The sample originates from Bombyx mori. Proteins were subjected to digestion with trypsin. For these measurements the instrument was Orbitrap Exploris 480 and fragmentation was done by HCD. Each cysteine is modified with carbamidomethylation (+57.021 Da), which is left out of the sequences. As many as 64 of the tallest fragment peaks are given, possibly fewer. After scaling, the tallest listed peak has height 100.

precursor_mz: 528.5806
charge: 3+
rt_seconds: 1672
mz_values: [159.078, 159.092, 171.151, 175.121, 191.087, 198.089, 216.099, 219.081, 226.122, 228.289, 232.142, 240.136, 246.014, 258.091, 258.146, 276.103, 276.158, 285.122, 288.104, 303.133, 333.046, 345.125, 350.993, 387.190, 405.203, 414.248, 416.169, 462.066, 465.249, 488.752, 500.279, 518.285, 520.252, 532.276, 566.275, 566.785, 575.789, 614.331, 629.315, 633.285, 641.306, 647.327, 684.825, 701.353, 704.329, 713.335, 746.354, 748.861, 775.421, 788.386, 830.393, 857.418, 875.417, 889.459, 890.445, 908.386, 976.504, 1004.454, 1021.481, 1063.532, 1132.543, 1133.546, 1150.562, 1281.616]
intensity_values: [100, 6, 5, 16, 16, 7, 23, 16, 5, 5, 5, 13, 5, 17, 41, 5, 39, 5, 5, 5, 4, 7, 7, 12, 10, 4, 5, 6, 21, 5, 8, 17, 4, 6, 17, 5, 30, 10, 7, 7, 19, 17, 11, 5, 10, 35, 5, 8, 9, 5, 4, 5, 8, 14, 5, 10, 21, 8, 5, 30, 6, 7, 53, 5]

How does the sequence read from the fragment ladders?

The precursor at m/z 528.5806, charge 3+, has a neutral mass of 1582.720 Da.

Beginning at water plus a proton (19.018), read the y ions from the C-terminus:
y2 276.158: +257.140 = maybe E + K, or R + T; order not shown
y3 405.203: +129.045 = E
y4 518.285: +113.082 = L/I
y5 647.327: +129.042 = E
y6 775.421: +128.094 = K
y7 889.459: +114.038 = N
y8 976.504: +87.045 = S
y9 1063.532: +87.028 = S
y10 1150.562: +87.030 = S
y11 1281.616: +131.054 = M
Interval from the last y ion to the full peptide (MH+): 302.11 = a gap (residues unknown)

b series read N-terminus first; origin at a proton (1.007):
b2 159.078: +158.071 = maybe A + S, or G + T; order not shown
b3 216.099: +57.021 = G
b4 303.133: +87.034 = S

These steps get as far as (158.071 Da)GSMSSSNKELE(257.140 Da), leaving the gaps open. Read L as L or I.

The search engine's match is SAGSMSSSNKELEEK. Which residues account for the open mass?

SA weighs 158.069, for the gap of 158.071.
EK weighs 257.138, for the gap of 257.140.
Calculated mass 1582.714 Da; observed 1582.720 Da.

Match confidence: 99%
Peak identities: b2 = 159.08, y10 = 1150.56, y2-H2O = 258.15, y2 = 276.16, y13 2+ = 713.34, y10 2+ = 575.79, y9 = 1063.53, b3 = 216.10, y8 = 976.50, y11 2+ = 641.31, y4 = 518.29, internal GSM-H2O = 258.09, y5 = 647.33, internal SM-CO = 191.09, internal SM = 219.08, y7 = 889.46, y3-H2O = 387.19, y12 2+ = 684.83, y13-H2O 2+ = 704.33, y3 = 405.20, y6 = 775.42, y14 2+ = 748.86, y4-H2O = 500.28, y10-NH3 = 1133.55, y5-H2O = 629.32, b3-H2O = 198.09, y10-H2O = 1132.54, y9 2+ = 532.28, internal GSM = 276.10, y10-H2O 2+ = 566.79, y11 = 1281.62, b4 = 303.13, y8 2+ = 488.75, b4-H2O = 285.12, b5-H2O = 416.17